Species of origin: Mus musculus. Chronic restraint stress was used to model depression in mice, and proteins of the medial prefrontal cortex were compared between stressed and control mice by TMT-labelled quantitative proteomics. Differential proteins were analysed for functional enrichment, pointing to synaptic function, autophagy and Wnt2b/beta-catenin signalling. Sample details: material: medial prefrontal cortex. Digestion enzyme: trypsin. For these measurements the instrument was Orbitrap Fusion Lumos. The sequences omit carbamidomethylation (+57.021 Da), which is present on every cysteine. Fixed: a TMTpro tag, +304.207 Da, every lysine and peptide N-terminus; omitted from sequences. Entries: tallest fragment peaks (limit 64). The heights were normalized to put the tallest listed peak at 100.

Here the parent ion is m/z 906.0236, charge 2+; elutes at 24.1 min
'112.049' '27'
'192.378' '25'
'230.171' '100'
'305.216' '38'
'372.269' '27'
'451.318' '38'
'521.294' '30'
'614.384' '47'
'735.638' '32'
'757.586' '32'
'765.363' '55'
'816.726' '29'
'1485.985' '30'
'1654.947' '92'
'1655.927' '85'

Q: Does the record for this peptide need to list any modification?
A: No modifications to list.

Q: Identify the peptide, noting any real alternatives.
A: TDEDKYK
Est. probability: 0.99

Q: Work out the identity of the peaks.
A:
  305.216 tag ion
  451.318 y1+
  521.294 b2+
  614.384 y2+
  765.363 b4+

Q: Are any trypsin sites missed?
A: Missed cleavages: 1; C-terminal to K5.

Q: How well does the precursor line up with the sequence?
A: The calculated value is m/z 906.0220, and the resulting error is +1.8 ppm.

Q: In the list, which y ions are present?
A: y1 and y2.